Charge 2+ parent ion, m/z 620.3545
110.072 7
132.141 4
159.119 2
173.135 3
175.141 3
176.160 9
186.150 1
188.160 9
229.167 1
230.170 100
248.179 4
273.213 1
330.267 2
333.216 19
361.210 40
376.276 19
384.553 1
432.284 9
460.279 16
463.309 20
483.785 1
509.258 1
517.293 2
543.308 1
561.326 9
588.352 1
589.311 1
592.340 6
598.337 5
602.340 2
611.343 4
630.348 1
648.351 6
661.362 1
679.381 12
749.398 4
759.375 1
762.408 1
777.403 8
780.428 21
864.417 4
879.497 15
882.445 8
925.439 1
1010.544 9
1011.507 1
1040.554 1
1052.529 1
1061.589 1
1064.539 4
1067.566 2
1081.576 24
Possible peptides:
* (+229.16)-MVTSESK(+229.16) (prob. 99%)
Modifications: a TMT 6/10/11-plex tag on the N-terminus and a TMT 6/10/11-plex tag on K7; Chemical formula: C47[13C]8H96N10[15N]2O17S; Matched intensity: 69%; Bonds covered: 6 of 6; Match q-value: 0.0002; From protein: Transferrin receptor protein 1 (TFRC, P02786); Residues: 365-371
What each peak is:
110.072 7 ?
132.141 4 ?
159.119 2 ?
173.135 3 ?
175.141 3 ?
176.160 9 ?
186.150 1 ?
188.160 9 ?
229.167 1 ?
230.170 100 tag ion
248.179 4 ?
273.213 1 ?
330.267 2 ?
333.216 19 a1
361.210 40 b1
376.276 19 y1
384.553 1 ?
432.284 9 a2
460.279 16 b2
463.309 20 y2
483.785 1 ?
509.258 1 ?
517.293 2 ?
543.308 1 ?
561.326 9 b3
588.352 1 ?
589.311 1 ?
592.340 6 ?
598.337 5 ?
602.340 2 ?
611.343 4 prec-H2O 2+
630.348 1 b4-H2O
648.351 6 b4
661.362 1 ?
679.381 12 y4
749.398 4 ?
759.375 1 ?
762.408 1 ?
777.403 8 b5
780.428 21 y5
864.417 4 ?
879.497 15 y6
882.445 8 ?
925.439 1 ?
1010.544 9 ?
1011.507 1 ?
1040.554 1 ?
1052.529 1 ?
1061.589 1 ?
1064.539 4 ?
1067.566 2 ?
1081.576 24 ?

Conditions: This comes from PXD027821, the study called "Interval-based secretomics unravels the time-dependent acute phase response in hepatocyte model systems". In terms of species, the sample is from Homo sapiens. Sample conditions: material: secretome (cell culture supernatant). enzyme=trypsin. Instrument used: Q Exactive.